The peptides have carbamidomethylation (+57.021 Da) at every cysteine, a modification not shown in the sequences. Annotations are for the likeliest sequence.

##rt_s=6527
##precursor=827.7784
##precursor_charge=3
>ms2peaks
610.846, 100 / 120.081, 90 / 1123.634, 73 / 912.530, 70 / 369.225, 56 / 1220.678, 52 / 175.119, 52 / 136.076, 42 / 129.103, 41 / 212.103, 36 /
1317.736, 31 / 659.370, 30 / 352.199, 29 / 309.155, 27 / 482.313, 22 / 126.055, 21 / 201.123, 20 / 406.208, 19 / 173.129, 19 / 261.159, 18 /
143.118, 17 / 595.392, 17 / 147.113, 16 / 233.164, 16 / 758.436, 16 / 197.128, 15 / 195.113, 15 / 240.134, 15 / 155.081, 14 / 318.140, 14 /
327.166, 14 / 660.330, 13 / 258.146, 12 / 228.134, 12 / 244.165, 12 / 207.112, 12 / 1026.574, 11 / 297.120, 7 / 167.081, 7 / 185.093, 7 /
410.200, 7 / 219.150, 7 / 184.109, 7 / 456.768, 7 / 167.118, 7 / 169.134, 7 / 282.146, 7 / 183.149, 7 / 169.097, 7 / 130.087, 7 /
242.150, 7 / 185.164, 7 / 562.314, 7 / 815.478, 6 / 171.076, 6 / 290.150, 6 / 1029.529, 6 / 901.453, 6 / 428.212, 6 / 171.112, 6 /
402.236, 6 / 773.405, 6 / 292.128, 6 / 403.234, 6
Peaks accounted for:
120.08	imm F
136.08	imm Y
143.12	internal GL-CO
155.08	internal PG
167.12	internal PP-CO
171.11	internal GL
173.13	internal LS-CO
175.12	y1
184.11	internal NP-CO
195.11	internal PP
201.12	internal LS
207.11	a2
212.10	internal NP
228.13	internal LN
240.13	internal SGL-H2O
258.15	internal SGL
309.16	internal NPP
352.20	y3-NH3
369.23	y3
406.21	internal NPPP
456.77	y8++
482.31	y4
562.31	y10++
595.39	y5
610.85	y11++
659.37	y12++
815.48	y7
912.53	y8
1026.57	y9
1123.63	y10
1220.68	y11
1317.74	y12
Call: FSTSGLSISGLNPPPNPGYLLPPR - 90%
Calculated monoisotopic mass: 2480.3064 Da; Intensity explained: 74%; Backbone bonds with an ion: 10 of 23; Protein match: IF rod domain-containing protein (INA, A0ABI7W069); Measured neutral mass: 2480.313 Da; Residues whose order the peaks leave open: F1-N12, G18-Y19

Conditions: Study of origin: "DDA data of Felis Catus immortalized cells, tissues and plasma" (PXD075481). Derived from Felis catus. Sample details: material: brain tissue; health: healthy. Proteolysis was carried out with trypsin. The mass spectrometer used was Q Exactive HF, with HCD as the fragmentation method.